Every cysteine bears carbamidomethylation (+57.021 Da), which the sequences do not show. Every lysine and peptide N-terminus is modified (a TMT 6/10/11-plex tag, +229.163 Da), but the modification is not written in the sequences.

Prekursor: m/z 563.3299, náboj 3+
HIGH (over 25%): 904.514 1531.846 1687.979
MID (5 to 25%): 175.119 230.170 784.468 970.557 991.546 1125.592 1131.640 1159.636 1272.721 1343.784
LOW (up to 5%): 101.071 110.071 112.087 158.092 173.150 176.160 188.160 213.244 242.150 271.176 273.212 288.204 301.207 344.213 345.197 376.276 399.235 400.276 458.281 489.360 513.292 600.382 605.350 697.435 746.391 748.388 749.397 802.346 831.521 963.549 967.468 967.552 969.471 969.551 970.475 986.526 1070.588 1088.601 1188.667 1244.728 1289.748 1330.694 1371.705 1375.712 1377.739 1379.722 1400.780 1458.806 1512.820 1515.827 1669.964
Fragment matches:
mz,ion
175.119,y1 +R
288.204,y2 +L
600.382,y5 +AIQ
697.435,y6 +P
784.468,y7 +S
986.526,y9 +SD
1343.784,y10 +K
345.197,b1 +D
904.514,b4 +KSD
991.546,b5 +S
1088.601,b6 +P
1159.636,b7 +A
1272.721,b8 +I
1400.780,b9 +Q
158.092,y1-NH3
271.176,y2-NH3
399.235,y3-NH3
1070.588,b6-H2O
963.549,a5
1131.640,a7
1244.728,a8
1687.979,prec
101.071,imm(Q)
112.087,imm(R-NH3)
230.170,intact tag
Suggested sequence: DKSDSPAIQLR - 0.99
Monoisotopic mass: 1686.9670 Da | Mass error: +0.5 ppm | Bonds covered: 9 of 10 | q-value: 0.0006 | Protein: Paired amphipathic helix protein Sin3a (SIN3A, Q96ST3) | Position in protein: 936-946 | Organism: Homo sapiens | Order taken from the database: S3-D4

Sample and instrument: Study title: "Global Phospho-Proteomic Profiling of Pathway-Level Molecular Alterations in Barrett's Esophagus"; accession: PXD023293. The specimen is from Homo sapiens. Recorded for this sample: material: esophageal biopsy; multiplexed: Barrett's esophagus, paired adjacent normal and non-Barrett's control biopsies. The proteins underwent trypsin digestion. Instrument | Q Exactive HF-X. Multiply charged fragments may be listed at their singly charged m/z, since the data were charge-deconvoluted.